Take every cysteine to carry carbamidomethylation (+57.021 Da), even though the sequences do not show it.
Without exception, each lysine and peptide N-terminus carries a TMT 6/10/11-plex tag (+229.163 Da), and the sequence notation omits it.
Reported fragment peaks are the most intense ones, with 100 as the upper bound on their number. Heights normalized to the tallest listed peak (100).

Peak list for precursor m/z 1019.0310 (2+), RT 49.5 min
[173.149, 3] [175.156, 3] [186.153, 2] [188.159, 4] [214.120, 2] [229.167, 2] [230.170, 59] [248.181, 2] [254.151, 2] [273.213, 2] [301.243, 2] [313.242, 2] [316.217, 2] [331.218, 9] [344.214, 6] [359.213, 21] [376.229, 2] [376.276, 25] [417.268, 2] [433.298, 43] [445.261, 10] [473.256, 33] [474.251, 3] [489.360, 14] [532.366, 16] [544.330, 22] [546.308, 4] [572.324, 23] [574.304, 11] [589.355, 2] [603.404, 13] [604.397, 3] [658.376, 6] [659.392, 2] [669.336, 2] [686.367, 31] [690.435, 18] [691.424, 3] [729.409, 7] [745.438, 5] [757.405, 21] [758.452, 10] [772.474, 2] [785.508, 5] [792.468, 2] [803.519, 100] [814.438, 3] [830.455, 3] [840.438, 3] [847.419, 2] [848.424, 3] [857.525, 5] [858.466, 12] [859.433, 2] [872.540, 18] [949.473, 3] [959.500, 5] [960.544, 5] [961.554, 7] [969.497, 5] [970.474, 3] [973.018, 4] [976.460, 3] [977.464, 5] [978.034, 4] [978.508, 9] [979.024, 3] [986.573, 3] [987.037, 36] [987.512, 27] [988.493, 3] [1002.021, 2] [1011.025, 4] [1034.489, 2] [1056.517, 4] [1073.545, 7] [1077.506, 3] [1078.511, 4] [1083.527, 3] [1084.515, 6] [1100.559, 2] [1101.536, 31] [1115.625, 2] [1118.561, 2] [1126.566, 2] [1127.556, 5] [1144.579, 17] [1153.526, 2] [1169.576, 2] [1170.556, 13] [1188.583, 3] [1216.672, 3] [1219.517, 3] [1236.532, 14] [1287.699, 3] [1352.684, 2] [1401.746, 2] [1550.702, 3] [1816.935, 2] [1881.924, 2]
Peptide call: NTELCETPATSDIK [0.90]
Mods: only the fixed ones; Calculated monoisotopic mass: 2036.0502 Da; Precursor error: -1.3 ppm; Matched intensity: 16%; Backbone bonds with an ion: 10 of 13; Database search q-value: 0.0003; Protein: UBX domain-containing protein 4 (Ubxn4, Q8VCH8); Position in protein: 150-163; Protein's organism: Mus musculus; Observed mass: 2036.047 Da; Residues the ladder does not order: L4-C5, P8-A9, S11-D12
Matched peaks: cleaved tag (230.170), a1 (316.217), b1 (344.214), y1 (376.276), a2 (417.268), b2 (445.261), y2 (489.360), a3 (546.308), b3 (574.304), y4 (691.424), y5 (792.468), b5 (847.419), b6 (976.460), b7 (1077.506)

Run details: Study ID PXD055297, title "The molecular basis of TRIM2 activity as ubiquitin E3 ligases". Organisms in this study: Homo sapiens and Mus musculus. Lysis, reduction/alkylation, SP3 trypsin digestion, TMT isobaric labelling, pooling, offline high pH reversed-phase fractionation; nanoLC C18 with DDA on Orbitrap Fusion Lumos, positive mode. Experimental condition: method: TMT isobaric labelling, high pH reversed-phase fractionation, nanoLC-MS/MS DDA; fraction: fraction 7. Digested with trypsin. Fragmentation type: HCD.